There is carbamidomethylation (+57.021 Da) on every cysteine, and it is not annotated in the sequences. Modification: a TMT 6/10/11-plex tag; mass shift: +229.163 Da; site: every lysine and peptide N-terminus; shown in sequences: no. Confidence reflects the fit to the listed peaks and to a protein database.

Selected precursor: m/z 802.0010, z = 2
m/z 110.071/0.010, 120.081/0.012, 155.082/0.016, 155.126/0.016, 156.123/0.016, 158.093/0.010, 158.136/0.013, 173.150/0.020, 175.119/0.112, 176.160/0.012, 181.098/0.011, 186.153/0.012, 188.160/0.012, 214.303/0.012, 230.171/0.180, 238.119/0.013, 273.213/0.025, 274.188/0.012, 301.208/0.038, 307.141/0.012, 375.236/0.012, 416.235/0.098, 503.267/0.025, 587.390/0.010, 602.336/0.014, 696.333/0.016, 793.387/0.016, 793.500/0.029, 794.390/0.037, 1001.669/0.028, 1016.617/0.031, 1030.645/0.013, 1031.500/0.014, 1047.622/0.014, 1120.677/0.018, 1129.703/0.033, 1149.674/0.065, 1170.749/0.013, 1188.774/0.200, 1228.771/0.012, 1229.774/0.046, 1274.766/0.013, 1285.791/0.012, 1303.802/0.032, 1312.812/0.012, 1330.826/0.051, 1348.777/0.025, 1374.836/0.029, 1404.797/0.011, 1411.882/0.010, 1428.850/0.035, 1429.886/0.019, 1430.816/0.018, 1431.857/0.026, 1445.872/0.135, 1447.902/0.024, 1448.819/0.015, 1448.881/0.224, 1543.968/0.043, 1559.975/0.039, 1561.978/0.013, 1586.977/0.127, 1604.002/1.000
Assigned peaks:
158.093	y1-NH3
175.119	y1
230.171	whole tag
273.213	a1
274.188	y2
301.208	b1
375.236	y3
416.235	b2
503.267	b3
587.390	y5
602.336	b4
1001.669	y7
1016.617	b6
1129.703	b7
1170.749	y9-NH3
1228.771	b8
Best match: ADSVGKLVTVR
Est. probability: 99%
Mods: only the fixed ones | Molecular formula: C65[13C]8H129N17[15N]2O20 | Theoretical neutral mass: 1601.9870 Da | Error: +0.3 ppm | Bond coverage: 9 of 10 | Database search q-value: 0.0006 | Species: Homo sapiens | Observed mass: 1601.987 Da | Stretches of unproven order: G5-K6

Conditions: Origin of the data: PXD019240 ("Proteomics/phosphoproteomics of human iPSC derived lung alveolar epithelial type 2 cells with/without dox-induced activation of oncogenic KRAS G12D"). The biological source of the sample is Homo sapiens. Sample details: strain: iPSC line with NKX2-1 GFP and SFTPC tdTomato reporters; material: iPSC-derived alveolar epithelial type 2 cells; genotype: doxycycline-inducible KRAS G12D in AAVS1; extract: whole proteome; tmt mix: doxycycline vs vehicle. Cleavage enzyme: trypsin. The instrument used was Q Exactive HF-X. Processing: isotope clusters collapsed and converted to charge 1; other peaks left as measured.